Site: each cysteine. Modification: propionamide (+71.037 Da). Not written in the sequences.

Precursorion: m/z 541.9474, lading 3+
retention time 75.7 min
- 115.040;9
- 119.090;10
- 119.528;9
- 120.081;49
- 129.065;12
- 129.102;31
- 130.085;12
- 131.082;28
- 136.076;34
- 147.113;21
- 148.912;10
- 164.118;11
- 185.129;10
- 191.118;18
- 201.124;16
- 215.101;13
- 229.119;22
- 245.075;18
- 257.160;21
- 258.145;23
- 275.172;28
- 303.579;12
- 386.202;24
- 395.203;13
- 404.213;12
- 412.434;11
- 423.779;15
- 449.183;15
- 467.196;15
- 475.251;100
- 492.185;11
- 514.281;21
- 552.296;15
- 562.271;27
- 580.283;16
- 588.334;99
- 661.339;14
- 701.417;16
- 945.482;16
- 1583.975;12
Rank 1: AFM[+15.9949]TLVDELIAEQK (confidence 0.99)
PTMs: oxidation on M3
Molecular formula: C72H118N16O24S
Calculated mass: 1622.8226 Da
Mass error: -1.3 ppm
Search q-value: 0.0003
Order not shown by the fragments: A1-T4, D7-E8
Peak identities: 120.081 imm(F) | 129.102 y1-18 | 130.085 y1-17 | 147.113 y1 | 185.129 internal IA | 191.118 a2 | 215.101 internal VD | 245.075 internal DE | 257.160 y2-18 | 258.145 y2-17 | 275.172 y2 | 386.202 y3-18 | 404.213 y3 | 449.183 b4-18 | 467.196 b4 | 475.251 y4 | 562.271 b5-18 | 580.283 b5 | 588.334 y5 | 661.339 b6-18 | 701.417 y6 | 945.482 y8

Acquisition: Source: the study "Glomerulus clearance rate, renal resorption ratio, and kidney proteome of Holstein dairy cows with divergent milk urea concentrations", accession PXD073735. Taxon: Bos taurus. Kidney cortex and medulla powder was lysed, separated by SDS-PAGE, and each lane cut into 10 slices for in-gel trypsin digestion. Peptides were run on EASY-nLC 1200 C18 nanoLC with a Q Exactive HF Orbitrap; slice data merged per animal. Digestion of the proteins employed trypsin. These spectra were measured on Q Exactive HF.